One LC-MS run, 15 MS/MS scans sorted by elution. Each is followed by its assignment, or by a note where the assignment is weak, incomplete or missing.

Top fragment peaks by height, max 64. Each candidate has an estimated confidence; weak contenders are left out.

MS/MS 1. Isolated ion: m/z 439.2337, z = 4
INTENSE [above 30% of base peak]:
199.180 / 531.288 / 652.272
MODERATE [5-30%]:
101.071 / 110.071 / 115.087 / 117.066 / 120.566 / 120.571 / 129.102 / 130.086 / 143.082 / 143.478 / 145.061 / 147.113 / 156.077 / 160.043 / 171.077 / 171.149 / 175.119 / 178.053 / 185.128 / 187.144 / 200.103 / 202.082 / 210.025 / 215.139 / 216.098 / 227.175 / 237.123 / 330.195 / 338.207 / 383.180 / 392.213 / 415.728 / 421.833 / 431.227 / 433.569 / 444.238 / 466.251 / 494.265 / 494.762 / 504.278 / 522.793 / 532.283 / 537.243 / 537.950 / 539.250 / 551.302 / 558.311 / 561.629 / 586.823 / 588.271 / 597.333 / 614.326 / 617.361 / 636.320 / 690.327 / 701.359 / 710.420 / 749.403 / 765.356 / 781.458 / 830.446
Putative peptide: (+57.02)-AAQEKHNHALEAHLK
Confidence: 10%
Competing matches: AAQEKHNH(+57.02)ALEAHLK, probability 10%; AAQEKH(+57.02)NHALEAHLK, probability 5%; AAQEK(+57.02)HNHALEAHLK, probability 5%
Neutral mass: 1752.906 Da
Ions assigned for the leading candidate: a1 101.071, Imm-H 110.071, y1-H2O 129.102, y1-NH3 130.086, y1 147.113, b2 200.103, y5 597.333, y6 710.420, y7 781.458

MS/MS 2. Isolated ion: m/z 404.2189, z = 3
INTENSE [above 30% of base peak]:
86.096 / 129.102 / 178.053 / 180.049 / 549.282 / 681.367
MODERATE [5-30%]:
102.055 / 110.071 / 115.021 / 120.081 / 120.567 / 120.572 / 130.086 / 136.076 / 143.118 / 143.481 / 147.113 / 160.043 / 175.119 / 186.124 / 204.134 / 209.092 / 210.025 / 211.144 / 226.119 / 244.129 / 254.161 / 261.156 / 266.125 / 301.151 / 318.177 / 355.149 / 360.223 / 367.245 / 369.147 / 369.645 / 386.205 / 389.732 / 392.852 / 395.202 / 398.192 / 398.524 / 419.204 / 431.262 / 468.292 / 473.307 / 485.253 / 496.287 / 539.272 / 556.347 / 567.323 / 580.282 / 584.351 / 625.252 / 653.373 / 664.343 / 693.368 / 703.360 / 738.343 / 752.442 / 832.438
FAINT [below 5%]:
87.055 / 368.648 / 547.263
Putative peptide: IGAH(+15.99)IDDIVNK
Confidence: 70%
Neutral mass: 1209.635 Da
Ions assigned: Imm-L/I 86.096, Imm-N 87.055, Imm-H 110.071, y1-H2O 129.102, y1-NH3 130.086, a2 143.118, y1 147.113, y2-NH3 244.129, y2 261.156, y3 360.223, b4 395.202, y4 473.307, y8(2+) 485.253, y10(2+) 549.282, y6 703.360, b7 738.343

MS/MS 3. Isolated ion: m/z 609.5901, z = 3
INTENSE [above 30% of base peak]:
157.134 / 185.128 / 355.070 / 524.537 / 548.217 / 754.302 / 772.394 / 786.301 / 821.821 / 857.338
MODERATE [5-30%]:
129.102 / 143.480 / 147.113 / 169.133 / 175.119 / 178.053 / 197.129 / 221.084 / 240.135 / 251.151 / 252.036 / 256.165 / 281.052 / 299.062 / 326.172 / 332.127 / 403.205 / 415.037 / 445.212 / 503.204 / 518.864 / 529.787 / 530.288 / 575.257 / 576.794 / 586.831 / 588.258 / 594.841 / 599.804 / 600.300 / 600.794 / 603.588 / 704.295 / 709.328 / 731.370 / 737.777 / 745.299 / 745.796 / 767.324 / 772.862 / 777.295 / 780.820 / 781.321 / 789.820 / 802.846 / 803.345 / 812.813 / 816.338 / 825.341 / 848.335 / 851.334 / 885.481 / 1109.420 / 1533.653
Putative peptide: LAAPVEVEEM(+15.99)EGDNNR with a calcium ion in place of two protons (+37.947 Da); the site is not settled
Confidence: 90%
Organism: Caenorhabditis elegans
Neutral mass: 1825.748 Da
Ions assigned: a2 157.134, y1 175.119, b2 185.128, internal AAP 240.135, b3 256.165, y3 403.205, y13(3+) 524.537, y14(3+) 548.217, y5 575.257, parent-CH4SO(3+) 588.258, parent-H2O(3+) 603.588, y6 704.295, y12(2+) 737.777, y13-CH4SO(2+) 754.302, y13-H2O(2+) 777.295, y13(2+) 786.301, y14-CH4SO(2+) 789.820, y14-H2O(2+) 812.813, y14(2+) 821.821, y15-CH4SO(2+) 825.341, y15-H2O(2+) 848.335, y7 851.334, y15(2+) 857.338, y9 1109.420

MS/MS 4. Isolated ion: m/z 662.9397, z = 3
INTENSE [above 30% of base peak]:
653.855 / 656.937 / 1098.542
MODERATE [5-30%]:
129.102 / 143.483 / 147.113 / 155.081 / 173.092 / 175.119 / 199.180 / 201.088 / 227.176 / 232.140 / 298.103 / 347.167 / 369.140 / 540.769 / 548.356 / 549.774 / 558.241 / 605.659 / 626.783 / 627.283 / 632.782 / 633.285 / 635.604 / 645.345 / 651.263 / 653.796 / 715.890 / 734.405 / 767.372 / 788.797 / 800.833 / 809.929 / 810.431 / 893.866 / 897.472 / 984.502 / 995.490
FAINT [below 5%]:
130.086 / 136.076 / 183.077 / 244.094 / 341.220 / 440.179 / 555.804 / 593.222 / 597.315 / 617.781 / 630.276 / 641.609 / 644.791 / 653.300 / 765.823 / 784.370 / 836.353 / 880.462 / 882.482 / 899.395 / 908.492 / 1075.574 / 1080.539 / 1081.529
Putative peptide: EADAAYQTTVDNYNM(+15.99)VK plus a calcium ion in place of two protons (+37.947 Da), site not determined
Confidence: 40%
Neutral mass: 1985.797 Da
Ions assigned: y1-H2O 129.102, y1-NH3 130.086, Imm-Y 136.076, y1 147.113, a2 173.092, b2-H2O 183.077, b2 201.088, b3-H2O 298.103, b4-H2O 369.140, b5-H2O 440.179, parent-CH4SO(3+) 641.609, y5-NH3 653.300, parent-H2O(3+) 656.937, y6 784.370, y13(2+) 800.833, y14(2+) 836.353, y15(2+) 893.866

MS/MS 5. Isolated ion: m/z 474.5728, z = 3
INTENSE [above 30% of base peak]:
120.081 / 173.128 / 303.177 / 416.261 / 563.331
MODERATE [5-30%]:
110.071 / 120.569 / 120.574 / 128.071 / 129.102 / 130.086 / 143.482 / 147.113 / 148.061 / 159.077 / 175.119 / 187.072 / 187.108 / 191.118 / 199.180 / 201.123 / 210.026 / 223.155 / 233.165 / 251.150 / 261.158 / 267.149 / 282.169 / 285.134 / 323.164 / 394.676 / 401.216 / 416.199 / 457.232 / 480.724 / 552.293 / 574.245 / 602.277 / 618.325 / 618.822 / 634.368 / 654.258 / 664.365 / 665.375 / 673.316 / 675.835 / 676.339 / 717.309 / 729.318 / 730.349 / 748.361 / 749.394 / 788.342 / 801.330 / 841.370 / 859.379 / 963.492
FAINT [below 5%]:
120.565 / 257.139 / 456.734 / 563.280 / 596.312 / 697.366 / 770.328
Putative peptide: ANSK(+58.01)DVDAFLQR
Confidence: 70%
Neutral mass: 1420.697 Da
Ions assigned: Imm-F 120.081, internal DA-CO 159.077, y1 175.119, internal DA 187.072, internal FL-CO 233.165, internal FL 261.158, y4(2+) 282.169, y2 303.177, b7(2+) 394.676, y3 416.261, y4 563.331, b5 574.245, y5 634.368, b6 673.316, y11(2+) 675.835, y11(2+) iso1 676.339, y6 749.394, b7-H2O 770.328, b7 788.342, b8-H2O 841.370, b8 859.379, y8 963.492

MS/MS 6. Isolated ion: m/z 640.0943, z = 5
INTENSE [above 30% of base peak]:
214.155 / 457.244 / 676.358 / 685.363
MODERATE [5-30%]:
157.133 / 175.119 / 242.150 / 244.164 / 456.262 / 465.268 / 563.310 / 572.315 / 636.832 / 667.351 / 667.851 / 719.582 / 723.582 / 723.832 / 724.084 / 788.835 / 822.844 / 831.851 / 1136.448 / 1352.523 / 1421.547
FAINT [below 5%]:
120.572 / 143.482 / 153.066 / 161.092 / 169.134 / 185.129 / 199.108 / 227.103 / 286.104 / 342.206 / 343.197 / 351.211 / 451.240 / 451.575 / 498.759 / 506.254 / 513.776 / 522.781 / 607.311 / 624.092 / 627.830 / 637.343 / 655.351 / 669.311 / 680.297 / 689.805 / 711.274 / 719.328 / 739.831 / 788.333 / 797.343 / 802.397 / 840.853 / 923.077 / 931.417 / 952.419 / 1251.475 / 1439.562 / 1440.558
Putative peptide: (+57.02)-ALTSDDDRPYADTDSM(+15.99)PEVDLDVDRRR
Confidence: 70%
Neutral mass: 3195.435 Da
Ions assigned: y1 175.119, internal PE-CO 199.108, a2 214.155, internal PE 227.103, b2 242.150, y3(2+) 244.164, y5-H2O(2+) 342.206, b3 343.197, y5(2+) 351.211, y7-H2O(2+) 456.262, y11(3+) 457.244, y7(2+) 465.268, y12(3+) 506.254, y8-H2O(2+) 513.776, y8(2+) 522.781, y9-H2O(2+) 563.310, y9(2+) 572.315, y10-H2O(2+) 627.830, y10(2+) 636.832, y17(3+) 669.311, y11-H2O(2+) 676.358, b12-H2O(2+) 680.297, y11(2+) 685.363, b14-H2O(2+) 788.333, b14-H2O(2+) iso1 788.835, b14(2+) 797.343, y13(2+) 802.397, b15-H2O(2+) 831.851, b15(2+) 840.853, y23(3+) 923.077, b8 931.417

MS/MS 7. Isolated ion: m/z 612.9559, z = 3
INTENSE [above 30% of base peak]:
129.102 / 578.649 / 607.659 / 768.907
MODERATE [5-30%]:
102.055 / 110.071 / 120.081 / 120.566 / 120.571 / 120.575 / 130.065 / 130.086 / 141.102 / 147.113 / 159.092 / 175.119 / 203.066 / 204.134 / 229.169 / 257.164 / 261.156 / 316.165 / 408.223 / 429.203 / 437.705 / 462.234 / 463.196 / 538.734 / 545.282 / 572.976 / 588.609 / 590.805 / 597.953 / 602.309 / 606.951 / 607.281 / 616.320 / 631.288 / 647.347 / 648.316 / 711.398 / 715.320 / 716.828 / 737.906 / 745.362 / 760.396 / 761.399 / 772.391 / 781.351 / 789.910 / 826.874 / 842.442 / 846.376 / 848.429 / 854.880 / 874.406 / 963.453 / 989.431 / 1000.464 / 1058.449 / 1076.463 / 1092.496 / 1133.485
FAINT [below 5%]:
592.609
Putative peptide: KFE(+57.02)WLSDEEAHFNK
Confidence: 70%
Neutral mass: 1835.846 Da
Ions assigned: Imm-E 102.055, Imm-H 110.071, Imm-F 120.081, y1-H2O 129.102, y1-NH3 130.086, y1 147.113, Imm-W 159.092, y2 261.156, y3 408.223, y7(2+) 437.705, b3 462.234, y9(2+) 538.734, y4 545.282, parent-H2O(3+) 606.951, parent-NH3(3+) 607.281, y5 616.320, b4-NH3 631.288, b4 648.316, b11(2+) 715.320, y6 745.362, b5 761.399, y12(2+) 781.351, y13-NH3(2+) 846.376, b6 848.429, y13(2+) 854.880, y7 874.406, b7 963.453, y8 989.431, y9-H2O 1058.449, y9 1076.463, b8 1092.496

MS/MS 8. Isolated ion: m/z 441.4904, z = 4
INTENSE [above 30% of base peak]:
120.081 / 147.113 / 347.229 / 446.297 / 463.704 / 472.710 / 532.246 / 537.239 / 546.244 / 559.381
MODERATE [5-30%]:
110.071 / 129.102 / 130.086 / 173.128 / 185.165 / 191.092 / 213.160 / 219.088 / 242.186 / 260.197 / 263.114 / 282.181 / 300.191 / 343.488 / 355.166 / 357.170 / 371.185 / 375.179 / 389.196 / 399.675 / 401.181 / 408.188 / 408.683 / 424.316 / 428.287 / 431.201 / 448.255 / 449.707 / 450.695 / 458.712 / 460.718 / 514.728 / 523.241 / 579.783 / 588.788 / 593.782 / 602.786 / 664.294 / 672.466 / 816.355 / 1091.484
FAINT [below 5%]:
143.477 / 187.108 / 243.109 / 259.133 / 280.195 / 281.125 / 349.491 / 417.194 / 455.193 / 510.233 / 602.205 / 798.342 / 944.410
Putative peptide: (+42.01)-THFHHNQFIIVSLK
Confidence: 85%
Elemental formula: C83H123N23O20
Organism: Caenorhabditis elegans
Neutral mass: 1761.932 Da
Ions assigned: Imm-H 110.071, Imm-F 120.081, y1-H2O 129.102, y1-NH3 130.086, y1 147.113, internal IV-CO 185.165, internal VS 187.108, internal IV 213.160, y2-H2O 242.186, internal NQ 243.109, y2 260.197, b2-H2O 263.114, y5(2+) 280.195, b2 281.125, internal IVS-H2O 282.181, internal IVS 300.191, y3 347.229, b6-H2O(2+) 399.675, b6(2+) 408.683, y4-H2O 428.287, y4 446.297, b7-H2O(2+) 463.704, b7(2+) 472.710, b8-H2O(2+) 537.239, b8(2+) 546.244, y5 559.381, b9-H2O(2+) 593.782, b9(2+) 602.786, y6 672.466, b6-H2O 798.342, b6 816.355, b7 944.410, b8 1091.484

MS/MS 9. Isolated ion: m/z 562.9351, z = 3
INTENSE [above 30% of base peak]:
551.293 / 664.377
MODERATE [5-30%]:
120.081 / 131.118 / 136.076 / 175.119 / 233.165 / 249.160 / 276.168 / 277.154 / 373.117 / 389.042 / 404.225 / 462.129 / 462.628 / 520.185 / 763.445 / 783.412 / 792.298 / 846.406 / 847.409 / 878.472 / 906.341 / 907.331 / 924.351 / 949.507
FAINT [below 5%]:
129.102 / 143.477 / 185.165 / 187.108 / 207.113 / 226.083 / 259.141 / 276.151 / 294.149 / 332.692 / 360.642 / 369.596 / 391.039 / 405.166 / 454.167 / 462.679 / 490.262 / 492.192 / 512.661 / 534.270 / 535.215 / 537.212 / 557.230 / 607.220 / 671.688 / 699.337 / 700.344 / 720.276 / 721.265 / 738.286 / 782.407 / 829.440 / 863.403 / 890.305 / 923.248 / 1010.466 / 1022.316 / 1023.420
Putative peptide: (+57.02)-QGM(+15.99)FSNADVLFQTR
Confidence: 40%
Neutral mass: 1685.783 Da
Ions assigned: Imm-F 120.081, y1 175.119, b2-NH3 226.083, y2-NH3 259.141, y4(2+) 276.151, y2 276.168, y5(2+) 332.692, b3-NH3 373.117, y3 404.225, internal LFQT 490.262, b4-NH3 520.185, y4-NH3 534.270, b4 537.212, y4 551.293, b5-NH3 607.220, y5 664.377, b6-H2O 720.276, b6-NH3 721.265, b6 738.286, y6 763.445, b7-NH3 792.298, y7 878.472, b8-H2O 906.341, b8-NH3 907.331, b8 924.351, y8 949.507, b9 1023.420

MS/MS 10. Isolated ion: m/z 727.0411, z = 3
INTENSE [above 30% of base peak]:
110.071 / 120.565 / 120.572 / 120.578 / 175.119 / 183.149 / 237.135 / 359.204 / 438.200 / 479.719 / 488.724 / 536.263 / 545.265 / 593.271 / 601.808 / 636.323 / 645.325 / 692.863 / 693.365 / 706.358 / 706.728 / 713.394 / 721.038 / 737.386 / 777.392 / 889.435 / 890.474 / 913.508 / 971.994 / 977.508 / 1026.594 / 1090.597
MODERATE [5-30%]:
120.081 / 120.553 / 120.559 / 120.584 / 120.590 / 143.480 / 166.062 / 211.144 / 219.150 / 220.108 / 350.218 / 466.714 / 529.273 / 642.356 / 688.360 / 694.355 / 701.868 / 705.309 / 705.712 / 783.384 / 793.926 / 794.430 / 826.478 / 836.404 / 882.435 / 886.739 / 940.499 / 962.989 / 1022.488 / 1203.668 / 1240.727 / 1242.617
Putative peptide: VHINGC(+57.02)H(+57.02)TLLSLALSM(+15.99)PSR
Confidence: 70%
Neutral mass: 2178.101 Da
Ions assigned: Imm-H 110.071, y1 175.119, b2 237.135, b3 350.218, y3 359.204, b7(2+) 438.200, b8-H2O(2+) 479.719, b8(2+) 488.724, y5-CH4SO 529.273, b9-H2O(2+) 536.263, b9(2+) 545.265, y5 593.271, b10(2+) 601.808, b11-H2O(2+) 636.323, y6-CH4SO 642.356, b11(2+) 645.325, b12-H2O(2+) 692.863, b12-H2O(2+) iso1 693.365, b12(2+) 701.868, parent-CH4SO(3+) 705.712, y6 706.358, y7-CH4SO 713.394, parent-H2O(3+) 721.038, b13(2+) 737.386, y7 777.392, b14(2+) 793.926, b14(2+) iso1 794.430, y8-CH4SO 826.478, y8 890.474, y9-CH4SO 913.508, y17-H2O(2+) 962.989, y17(2+) 971.994, y9 977.508, y10-CH4SO 1026.594, y10 1090.597, y11 1203.668, y12-CH4SO 1240.727

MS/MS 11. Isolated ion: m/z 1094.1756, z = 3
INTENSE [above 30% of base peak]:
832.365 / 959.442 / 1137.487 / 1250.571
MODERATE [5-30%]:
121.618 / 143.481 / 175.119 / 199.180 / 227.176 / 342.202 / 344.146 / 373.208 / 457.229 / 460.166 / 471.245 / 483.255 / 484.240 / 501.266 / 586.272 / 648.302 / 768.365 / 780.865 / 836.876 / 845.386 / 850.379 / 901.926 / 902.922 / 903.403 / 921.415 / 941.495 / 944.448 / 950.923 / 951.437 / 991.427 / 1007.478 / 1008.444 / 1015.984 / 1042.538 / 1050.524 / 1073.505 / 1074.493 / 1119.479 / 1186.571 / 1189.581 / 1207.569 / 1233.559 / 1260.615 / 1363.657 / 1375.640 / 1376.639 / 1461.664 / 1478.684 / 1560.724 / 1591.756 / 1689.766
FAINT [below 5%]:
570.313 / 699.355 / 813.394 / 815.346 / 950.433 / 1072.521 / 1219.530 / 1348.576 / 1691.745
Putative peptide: IIDDLENKTM(+15.99)ADNAELDIIESAW(+31.99)MQPEK
Confidence: 55%
Competing matches: IIDDLENKTM(+15.99)ADNAELDIIESAWM(+31.99)QPEK, probability 35%
Organism: Caenorhabditis elegans
Neutral mass: 3279.505 Da
Ions assigned for the leading candidate: a2 199.180, b2 227.176, b3 342.202, internal IDD 344.146, y3 373.208, b4 457.229, b8(2+) 471.245, y4-H2O 483.255, y4-NH3 484.240, y4 501.266, b5 570.313, b6 699.355, b14(2+) 780.865, b7 813.394, y6-H2O 832.365, b15-NH3(2+) 836.876, b15(2+) 845.386, y6 850.379, b16(2+) 901.926, y7-H2O 903.403, y7 921.415, b8 941.495, y16-H2O(2+) 944.448, b17-H2O(2+) 950.433, b17-NH3(2+) 950.923, b17(2+) 959.442, y8-NH3 991.427, b18-NH3(2+) 1007.478, y8 1008.444, b18(2+) 1015.984, b9 1042.538, b19(2+) 1072.521, y9-H2O 1119.479, y9 1137.487, b10 1189.581, b22-NH3(2+) 1207.569, y10 1250.571, b11 1260.615, y11 1363.657, b12 1375.640, b12 iso1 1376.639, y12-NH3 1461.664, y12 1478.684, b14 1560.724, y13 1591.756, b15 1689.766

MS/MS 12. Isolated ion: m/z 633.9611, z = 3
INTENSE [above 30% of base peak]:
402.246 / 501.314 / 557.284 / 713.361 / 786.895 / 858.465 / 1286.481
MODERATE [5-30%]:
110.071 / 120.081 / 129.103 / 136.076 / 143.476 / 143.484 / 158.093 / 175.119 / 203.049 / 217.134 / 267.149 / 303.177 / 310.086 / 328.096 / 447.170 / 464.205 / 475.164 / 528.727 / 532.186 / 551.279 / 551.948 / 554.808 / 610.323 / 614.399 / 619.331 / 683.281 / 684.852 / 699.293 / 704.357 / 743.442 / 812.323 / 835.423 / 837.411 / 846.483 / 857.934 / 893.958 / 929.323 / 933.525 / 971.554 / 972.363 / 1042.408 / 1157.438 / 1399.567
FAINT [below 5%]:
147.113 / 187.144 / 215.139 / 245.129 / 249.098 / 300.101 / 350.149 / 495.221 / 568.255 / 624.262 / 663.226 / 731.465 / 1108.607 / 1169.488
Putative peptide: C(+39.99)SPFGMEHLDEIVVQR
Confidence: 75%
Neutral mass: 1898.861 Da
Ions assigned: Imm-H 110.071, Imm-F 120.081, y1-NH3 158.093, y1 175.119, a2 203.049, internal PF-CO 217.134, internal PF 245.129, a3 300.101, y2 303.177, b3-H2O 310.086, b3 328.096, y3 402.246, a4 447.170, b4 475.164, internal EHLD 495.221, y4 501.314, b5 532.186, y9(2+) 554.808, y14(3+) 557.284, y10-H2O(2+) 610.323, y5 614.399, y10(2+) 619.331, b6 663.226, y11(2+) 684.852, internal PFGMEH 699.293, y12-H2O(2+) 704.357, y12(2+) 713.361, y6 743.442, y13(2+) 786.895, y14(2+) 835.423, y7 858.465, b8 929.323, y8 971.554, b9 1042.408, y9 1108.607, b10 1157.438, b11 1286.481, b12 1399.567

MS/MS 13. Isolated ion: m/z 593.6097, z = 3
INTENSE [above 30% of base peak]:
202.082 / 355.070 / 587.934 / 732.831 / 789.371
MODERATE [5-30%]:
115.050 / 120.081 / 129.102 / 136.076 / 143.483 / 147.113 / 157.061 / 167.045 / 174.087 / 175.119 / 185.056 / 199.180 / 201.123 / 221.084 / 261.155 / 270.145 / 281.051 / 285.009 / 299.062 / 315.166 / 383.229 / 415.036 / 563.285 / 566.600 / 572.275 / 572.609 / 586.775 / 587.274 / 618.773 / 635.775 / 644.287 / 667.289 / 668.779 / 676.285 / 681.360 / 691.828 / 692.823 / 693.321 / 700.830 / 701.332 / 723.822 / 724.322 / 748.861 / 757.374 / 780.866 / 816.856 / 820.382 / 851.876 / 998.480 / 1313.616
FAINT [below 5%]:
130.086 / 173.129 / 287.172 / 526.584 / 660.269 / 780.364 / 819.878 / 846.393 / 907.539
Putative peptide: SNILDSIC(+57.02)FIM(+15.99)GINK plus a calcium ion in place of two protons (+37.947 Da), site not determined
Confidence: 90%
Organism: Caenorhabditis elegans
Neutral mass: 1777.807 Da
Ions assigned: Imm-F 120.081, y1-H2O 129.102, y1-NH3 130.086, y1 147.113, internal SI-CO 173.129, a2 174.087, b2-NH3 185.056, internal SI 201.123, b2 202.082, y2 261.155, a3 287.172, b3 315.166, y13(3+) 526.584, parent-CH4SO(3+) 572.275, parent-NH3(3+) 587.934, y11-CH4SO(2+) 644.287, y11-H2O(2+) 667.289, y11(2+) 676.285, y12-CH4SO(2+) 700.830, y12-CH4SO(2+) iso1 701.332, y12-H2O(2+) 723.822, y12-NH3(2+) 724.322, y12(2+) 732.831, y13-CH4SO(2+) 757.374, y13-H2O(2+) 780.364, y13(2+) 789.371, y14(2+) 846.393, y8 998.480

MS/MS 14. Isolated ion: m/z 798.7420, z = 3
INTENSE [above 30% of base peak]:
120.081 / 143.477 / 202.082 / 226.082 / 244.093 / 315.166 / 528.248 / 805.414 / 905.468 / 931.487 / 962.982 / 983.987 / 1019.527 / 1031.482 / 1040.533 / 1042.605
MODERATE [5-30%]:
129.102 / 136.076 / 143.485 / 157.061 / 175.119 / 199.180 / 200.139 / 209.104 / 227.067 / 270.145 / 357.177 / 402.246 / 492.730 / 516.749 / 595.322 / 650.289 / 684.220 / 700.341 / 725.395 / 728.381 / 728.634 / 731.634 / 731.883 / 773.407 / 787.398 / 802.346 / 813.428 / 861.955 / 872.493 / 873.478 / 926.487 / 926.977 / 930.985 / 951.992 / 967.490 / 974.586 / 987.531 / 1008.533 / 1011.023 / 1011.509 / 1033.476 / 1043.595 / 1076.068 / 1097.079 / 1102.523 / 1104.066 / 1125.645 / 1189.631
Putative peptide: no reliable match
Neutral mass: 2393.204 Da

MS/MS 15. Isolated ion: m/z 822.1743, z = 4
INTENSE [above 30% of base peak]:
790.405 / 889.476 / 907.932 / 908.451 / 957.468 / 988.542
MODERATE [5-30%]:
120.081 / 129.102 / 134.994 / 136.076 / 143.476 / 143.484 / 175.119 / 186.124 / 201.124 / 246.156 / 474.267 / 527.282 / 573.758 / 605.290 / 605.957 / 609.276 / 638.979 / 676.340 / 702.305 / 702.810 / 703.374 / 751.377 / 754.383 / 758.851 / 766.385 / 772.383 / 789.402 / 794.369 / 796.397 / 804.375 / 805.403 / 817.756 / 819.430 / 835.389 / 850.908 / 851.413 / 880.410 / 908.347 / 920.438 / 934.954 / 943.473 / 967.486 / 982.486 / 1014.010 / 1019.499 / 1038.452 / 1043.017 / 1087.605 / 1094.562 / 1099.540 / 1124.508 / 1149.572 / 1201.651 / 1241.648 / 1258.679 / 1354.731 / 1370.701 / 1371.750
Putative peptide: M(+15.99)KPGC(+57.02)EQ(-17.03)FAVAADIALGGVLGNVVVSTQDIAR
Confidence: 25%
Competing matches: MKP(+15.99)GC(+57.02)EQ(-17.03)FAVAADIALGGVLGNVVVSTQDIAR, probability 5%
Neutral mass: 3284.668 Da
Ions assigned for the leading candidate: Imm-F 120.081, y1 175.119, y2 246.156, y4 474.267, b13(2+) 702.810, y6 703.374, y7-H2O 772.383, y7 790.405, b16(2+) 851.413, y8 889.476, y9 988.542, b21(2+) 1043.017, y10 1087.605, b23(2+) 1149.572, y11 1201.651, y12-NH3 1241.648, y12 1258.679, y13-NH3 1354.731, y13 1371.750

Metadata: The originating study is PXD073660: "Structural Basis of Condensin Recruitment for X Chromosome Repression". Taxonomy: Caenorhabditis elegans. The study asks how the C. elegans dosage compensation condensin IDC is recruited to the X chromosomes and identifies SDC-3 as an adaptor binding the DPY-27 elbow. Purified recombinant condensin IDC subcomplexes and SDC-3 fragments were cross-linked with BS3 and analysed by cross-linking mass spectrometry to support cryo-EM structural modelling. Recorded for this sample: treatment: BS3 cross-linking; dose: 0.5 mM BS3; extract: in-gel trypsin digest of cross-linked bands. Cleavage enzyme: trypsin. Instrument of acquisition: Orbitrap Ascend.